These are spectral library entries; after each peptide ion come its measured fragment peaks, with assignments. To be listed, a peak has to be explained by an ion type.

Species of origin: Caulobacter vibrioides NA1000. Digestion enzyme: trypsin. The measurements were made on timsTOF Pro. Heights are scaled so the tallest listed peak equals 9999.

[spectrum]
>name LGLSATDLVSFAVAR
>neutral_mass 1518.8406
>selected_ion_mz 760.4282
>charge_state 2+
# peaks
329.182,"1066" (internal GLSA)
353.215,"975" (b4-H2O)
371.228,"750" (b4)
375.149,"491" (internal SATD)
416.261,"2209" (y4)
424.259,"940" (b5-H2O)
442.269,"757" (b5)
525.309,"1094" (b6-H2O)
543.317,"940" (b6)
563.329,"2054" (y5)
650.361,"9633" (y6)
658.339,"2854" (b7)
749.430,"4543" (y7)
771.419,"2419" (b8)
852.480,"715" (b9-H2O)
862.505,"1745" (y8)
977.546,"3603" (y9)
1078.586,"5253" (y10)
1149.629,"1921" (y11)
1218.647,"1311" (y12-H2O)
1236.653,"2827" (y12)
1519.851,"9999" (precursor)
Assignment confidence: very strong

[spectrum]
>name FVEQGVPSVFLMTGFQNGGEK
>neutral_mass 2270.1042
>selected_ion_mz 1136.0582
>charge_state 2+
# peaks
376.187,"510" (b3)
414.199,"372" (internal VEQG)
447.262,"124" (internal SVFL)
476.251,"133" (a4)
504.245,"871" (b4)
543.256,"392" (b5-H2O)
561.266,"1942" (b5)
632.294,"322" (y6)
632.343,"1445" (a6)
642.328,"313" (b6-H2O)
643.313,"785" (b6-NH3)
660.336,"5712" (b6)
675.358,"207" (internal PSVFLM)
826.407,"262" (b8-H2O)
827.378,"176" (b8-NH3)
836.389,"214" (y8)
844.416,"223" (b8)
937.439,"554" (y9)
943.484,"496" (b9)
1127.055,"156" (precursor-H2O^2)
1127.553,"284" (precursor-NH3^2)
1203.645,"282" (b11)
1328.613,"246" (y12)
1611.782,"2189" (y15)
1895.932,"485" (y18)
2271.112,"9999" (precursor)
Assignment confidence: very strong